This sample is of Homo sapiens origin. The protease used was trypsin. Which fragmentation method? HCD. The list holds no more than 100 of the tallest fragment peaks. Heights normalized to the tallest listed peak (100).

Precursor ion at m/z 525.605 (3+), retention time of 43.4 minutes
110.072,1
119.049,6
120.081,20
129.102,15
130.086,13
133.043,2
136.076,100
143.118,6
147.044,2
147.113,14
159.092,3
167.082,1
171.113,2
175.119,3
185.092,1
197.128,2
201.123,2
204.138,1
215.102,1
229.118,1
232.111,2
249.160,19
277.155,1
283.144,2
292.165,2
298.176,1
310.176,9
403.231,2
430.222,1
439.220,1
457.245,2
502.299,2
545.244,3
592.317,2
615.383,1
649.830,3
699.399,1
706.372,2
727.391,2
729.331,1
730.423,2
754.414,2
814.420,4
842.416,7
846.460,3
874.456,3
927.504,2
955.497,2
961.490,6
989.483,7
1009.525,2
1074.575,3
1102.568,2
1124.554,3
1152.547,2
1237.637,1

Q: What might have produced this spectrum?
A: YLN(+0.98)SWRPSLFYK
P(correct): 0.99

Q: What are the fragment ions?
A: {"120.081": "Imm-F", "129.102": "y1-18", "130.086": "y1-17", "136.076": "Imm-Y", "147.113": "y1", "159.092": "Imm-W", "167.082": "internal-PS-18", "185.092": "internal-PS", "201.123": "internal-SL", "229.118": "internal-LN(+0.98)", "249.160": "a2", "277.155": "b2", "292.165": "y2-18", "298.176": "internal-PSL", "310.176": "y2", "430.222": "internal-SWR", "457.245": "y3", "545.244": "internal-N(+0.98)SWR", "592.317": "y9^2+", "649.830": "y10^2+", "706.372": "y11^2+", "754.414": "y6"}